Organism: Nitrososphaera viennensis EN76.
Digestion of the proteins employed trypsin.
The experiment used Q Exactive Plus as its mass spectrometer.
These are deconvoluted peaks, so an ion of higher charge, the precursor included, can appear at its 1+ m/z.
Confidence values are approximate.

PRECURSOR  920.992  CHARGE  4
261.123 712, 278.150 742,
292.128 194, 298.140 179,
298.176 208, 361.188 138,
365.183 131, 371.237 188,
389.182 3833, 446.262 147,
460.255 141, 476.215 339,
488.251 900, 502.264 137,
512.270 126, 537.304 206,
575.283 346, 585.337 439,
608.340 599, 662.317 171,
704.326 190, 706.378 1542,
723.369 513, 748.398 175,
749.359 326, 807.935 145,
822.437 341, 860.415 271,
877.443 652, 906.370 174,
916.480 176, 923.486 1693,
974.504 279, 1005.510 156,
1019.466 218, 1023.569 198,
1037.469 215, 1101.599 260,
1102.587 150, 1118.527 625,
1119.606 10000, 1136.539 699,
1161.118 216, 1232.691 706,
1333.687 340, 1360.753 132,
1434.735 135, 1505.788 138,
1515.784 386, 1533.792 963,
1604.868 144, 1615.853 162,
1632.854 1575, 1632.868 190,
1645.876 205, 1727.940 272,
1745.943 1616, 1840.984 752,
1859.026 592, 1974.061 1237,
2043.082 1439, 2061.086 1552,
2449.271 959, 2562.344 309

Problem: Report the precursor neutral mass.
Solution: Neutral mass: 3679.939 Da; formula: (m/z − 1.00728) × 4.

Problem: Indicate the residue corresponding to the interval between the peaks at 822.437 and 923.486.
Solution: Delta = 101.049; match: threonine (T) (residue mass 101.048).

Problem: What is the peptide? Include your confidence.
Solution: ITRVDYEKQEATVVLLDSPYQIPVTVDANYLK [0.99]

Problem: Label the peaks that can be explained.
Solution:
| m/z | ion |
|---|---|
| 261.123 | internal PY |
| 292.128 | internal YQ |
| 298.176 | internal PVT |
| 371.237 | b(3) |
| 389.182 | internal PYQ |
| 476.215 | internal SPYQ |
| 502.264 | internal PYQI |
| 512.270 | internal PVTVD |
| 537.304 | y(4) |
| 585.337 | b(5) |
| 608.340 | y(5) |
| 723.369 | y(6) |
| 748.398 | b(6) |
| 807.935 | b(14)-H2O²⁺ |
| 822.437 | y(7) |
| 860.415 | b(7)-NH3 |
| 877.443 | b(7) |
| 916.480 | precursor-H2O⁴⁺ |
| 923.486 | y(8) |
| 1101.599 | y(10)-H2O |
| 1102.587 | y(10)-NH3 |
| 1119.606 | y(10) |
| 1161.118 | b(20)²⁺ |
| 1232.691 | y(11) |
| 1333.687 | b(11) |
| 1360.753 | y(12) |
| 1434.735 | b(12) |
| 1505.788 | y(13)-H2O |
| 1515.784 | b(13)-H2O |
| 1533.792 | b(13) |
| 1604.868 | a(14) |
| 1632.854 | b(14) |
| 1727.940 | b(15)-H2O |
| 1745.943 | b(15) |
| 1840.984 | precursor²⁺ |
| 1859.026 | b(16) |
| 1974.061 | b(17) |
| 2043.082 | b(18)-H2O |
| 2061.086 | b(18) |
| 2449.271 | b(21) |
| 2562.344 | b(22) |

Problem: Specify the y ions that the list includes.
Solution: y4, y5, y6, y7, y8, y10, y11 and y12.

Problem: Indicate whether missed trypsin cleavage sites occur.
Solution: Cleavage did not occur after R3 and K8; the total is 2.

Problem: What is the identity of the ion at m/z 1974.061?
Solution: Identity of m/z 1974.061: b(17) - the first 17 residues (ITRVDYEKQEATVVLLD), charge 1+.

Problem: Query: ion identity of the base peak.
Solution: The signal at m/z 1119.606 is annotated y(10): the last 10 residues (PVTVDANYLK), charge 1+.